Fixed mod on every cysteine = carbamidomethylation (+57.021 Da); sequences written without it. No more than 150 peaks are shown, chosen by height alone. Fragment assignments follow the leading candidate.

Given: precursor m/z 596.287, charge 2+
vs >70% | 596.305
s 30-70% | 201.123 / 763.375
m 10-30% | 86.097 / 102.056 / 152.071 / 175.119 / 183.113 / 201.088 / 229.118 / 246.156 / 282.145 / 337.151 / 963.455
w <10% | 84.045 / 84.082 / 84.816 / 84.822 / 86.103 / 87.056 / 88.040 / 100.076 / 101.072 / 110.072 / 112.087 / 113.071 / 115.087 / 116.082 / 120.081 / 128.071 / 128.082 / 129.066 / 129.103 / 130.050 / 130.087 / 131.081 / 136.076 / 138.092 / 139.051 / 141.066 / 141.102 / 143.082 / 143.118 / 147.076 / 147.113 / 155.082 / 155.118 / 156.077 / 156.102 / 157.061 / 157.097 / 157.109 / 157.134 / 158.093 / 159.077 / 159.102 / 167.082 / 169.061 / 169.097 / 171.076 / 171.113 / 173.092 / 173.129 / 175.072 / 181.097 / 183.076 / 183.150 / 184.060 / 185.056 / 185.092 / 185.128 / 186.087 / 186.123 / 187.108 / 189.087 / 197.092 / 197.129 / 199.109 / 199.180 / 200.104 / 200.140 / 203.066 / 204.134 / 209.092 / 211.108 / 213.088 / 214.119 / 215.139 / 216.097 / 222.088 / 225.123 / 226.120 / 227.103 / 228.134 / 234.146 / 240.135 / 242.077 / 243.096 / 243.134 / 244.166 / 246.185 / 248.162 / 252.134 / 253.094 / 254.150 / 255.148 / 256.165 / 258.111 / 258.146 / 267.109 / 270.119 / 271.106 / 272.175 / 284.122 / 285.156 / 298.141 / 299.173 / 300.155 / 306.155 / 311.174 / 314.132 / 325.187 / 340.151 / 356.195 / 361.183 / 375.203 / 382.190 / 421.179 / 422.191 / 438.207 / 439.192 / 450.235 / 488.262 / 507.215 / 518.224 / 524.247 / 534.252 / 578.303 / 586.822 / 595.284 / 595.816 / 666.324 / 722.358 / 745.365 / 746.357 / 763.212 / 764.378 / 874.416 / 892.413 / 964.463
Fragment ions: 175.119 y1 | 246.156 y2 | 361.183 y3 | 524.247 y4 | 666.324 y6 | 763.375 y7 | 382.190 y7++ | 892.413 y8 | 963.455 y9 | 229.118 b2 | 300.155 b3 | 157.109 y1-H2O | 158.093 y1-NH3 | 507.215 y4-NH3 | 745.365 y7-H2O | 211.108 b2-H2O | 282.145 b3-H2O | 102.056 a1 | 201.123 a2 | 115.087 int. AA-CO | 141.102 int. PA-CO | 143.082 int. AA | 143.118 int. VA-CO | 169.097 int. PA | 171.113 int. VA | 173.092 int. AE-CO | 183.076 int. AE-H2O | 199.109 int. EP-CO | 201.088 int. AE | 209.092 int. EP-H2O | 227.103 int. EP | 240.135 int. PAA | 298.141 int. AEP | 518.224 int. PAAYD | 84.045 imm E-H2O | 88.040 imm D | 112.087 imm R-NH3 | 136.076 imm Y | 764.378 y7 13C | 964.463 y9 13C
Likeliest peptide: EVAEPAAYDAR (99%)
Modified residues: none; Formula: C51H78N14O19; Matched intensity: 45%; From protein: Integral membrane protein (spe-46, Q9XW44); Precursor neutral mass: 1190.559 Da; Order taken from the database: E1-V2

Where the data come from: Organisms in this study: Caenorhabditis elegans and Homo sapiens. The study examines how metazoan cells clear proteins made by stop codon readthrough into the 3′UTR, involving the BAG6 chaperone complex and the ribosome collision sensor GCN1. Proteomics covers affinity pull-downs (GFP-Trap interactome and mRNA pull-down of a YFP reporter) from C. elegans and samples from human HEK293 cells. Cleavage enzyme: trypsin. These are HCD spectra acquired on Q Exactive HF.